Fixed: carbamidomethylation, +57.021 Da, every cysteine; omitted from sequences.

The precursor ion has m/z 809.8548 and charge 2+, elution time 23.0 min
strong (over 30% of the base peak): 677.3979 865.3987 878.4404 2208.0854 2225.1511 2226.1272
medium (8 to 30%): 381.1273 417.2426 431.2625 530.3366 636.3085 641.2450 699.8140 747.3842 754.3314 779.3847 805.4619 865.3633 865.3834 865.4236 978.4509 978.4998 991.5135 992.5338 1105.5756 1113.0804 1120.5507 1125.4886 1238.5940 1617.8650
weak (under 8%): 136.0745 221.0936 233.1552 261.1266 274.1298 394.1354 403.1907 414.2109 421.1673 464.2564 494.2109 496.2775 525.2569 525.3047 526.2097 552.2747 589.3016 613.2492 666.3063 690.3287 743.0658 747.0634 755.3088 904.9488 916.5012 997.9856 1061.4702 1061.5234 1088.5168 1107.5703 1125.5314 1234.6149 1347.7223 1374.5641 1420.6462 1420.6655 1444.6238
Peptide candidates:
#1 GYCLM[Oxidation]IGGDGDAFAR: secure
PTMs: oxidation on M5 | Elemental formula: C68H103N19O23S2 | Calculated monoisotopic mass: 1617.6916 Da | Share of listed intensity explained: 20% | Bonds covered: 7 of 14 | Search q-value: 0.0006 | Observed mass: 1617.695 Da | Order not fixed by the main ion series: G1-Y2, G7-D9, G10-D11, A12-R15
Peak labels: 136.0745: imm(Y) | 221.0936: b2 | 381.1273: b3 | 464.2564: y4 | 494.2109: b4 | 613.2492: a5 | 636.3085: y6 | 641.2450: b5 | 690.3287: b6-CH4SO | 699.8140: y13++ | 754.3314: b6 | 865.3834: y9 | 978.4509: y10 | 1125.4886: y11 | 1238.5940: y12

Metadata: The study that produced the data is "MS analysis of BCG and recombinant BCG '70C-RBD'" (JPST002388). Peptides were produced with trypsin as the protease. Data were collected on TripleTOF 5600.